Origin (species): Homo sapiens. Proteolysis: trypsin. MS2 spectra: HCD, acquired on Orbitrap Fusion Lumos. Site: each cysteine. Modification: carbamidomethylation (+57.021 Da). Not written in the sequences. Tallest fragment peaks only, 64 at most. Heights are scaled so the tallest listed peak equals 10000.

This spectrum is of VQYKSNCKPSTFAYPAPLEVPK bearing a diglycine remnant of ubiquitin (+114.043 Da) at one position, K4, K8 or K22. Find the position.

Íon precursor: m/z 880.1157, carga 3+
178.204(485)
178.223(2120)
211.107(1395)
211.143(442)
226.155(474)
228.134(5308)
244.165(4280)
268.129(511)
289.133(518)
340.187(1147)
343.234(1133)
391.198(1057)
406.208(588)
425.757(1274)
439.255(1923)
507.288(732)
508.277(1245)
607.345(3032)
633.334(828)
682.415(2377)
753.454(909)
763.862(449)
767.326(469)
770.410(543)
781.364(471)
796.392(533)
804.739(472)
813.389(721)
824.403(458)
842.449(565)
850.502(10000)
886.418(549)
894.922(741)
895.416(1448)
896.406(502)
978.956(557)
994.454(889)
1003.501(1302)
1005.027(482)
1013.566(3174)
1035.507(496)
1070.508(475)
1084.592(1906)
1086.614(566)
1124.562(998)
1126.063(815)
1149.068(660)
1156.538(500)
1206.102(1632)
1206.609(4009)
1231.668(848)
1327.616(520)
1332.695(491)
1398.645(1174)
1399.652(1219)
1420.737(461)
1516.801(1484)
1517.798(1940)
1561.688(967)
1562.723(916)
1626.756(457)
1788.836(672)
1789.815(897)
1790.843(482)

There is a fit between b4 at 633.334 and y18++ at 1003.501 and K4, and none between b4 at 633.334 and y18++ at 1003.501 and K8. K4 fits y2 at 244.165, y8 at 850.502 and y9 at 1013.566; the alternative, K22, fails to. Localized to K4: VQYK[+114.0429]SNCKPSTFAYPAPLEVPK.

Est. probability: 0.99
Fragment assignments: 244.17: y2 | 343.23: y3 | 682.42: y6 | 753.45: y7 | 850.50: y8 | 425.76: y8++ | 1013.57: y9 | 507.29: y9++ | 1084.59: y10 | 1231.67: y11 | 1516.80: y14 | 1003.50: y18++ | 1124.56: y19++ | 1206.10: y20++ | 228.13: b2 | 391.20: b3 | 633.33: b4 | 813.39: b13++ | 1788.84: b14 | 894.92: b14++ | 978.96: b16++ | 226.16: y2-H2O | 211.11: b2-NH3 | 211.14: int. PL | 289.13: int. CK | 340.19: int. PLE | 406.21: int. YK[+114.0429] | 439.26: int. PLEV | 508.28: int. PAPLE | 607.35: int. PAPLEV | 895.42: b14++ iso1 | 1206.61: y20++ iso1 | 1517.80: y14 iso1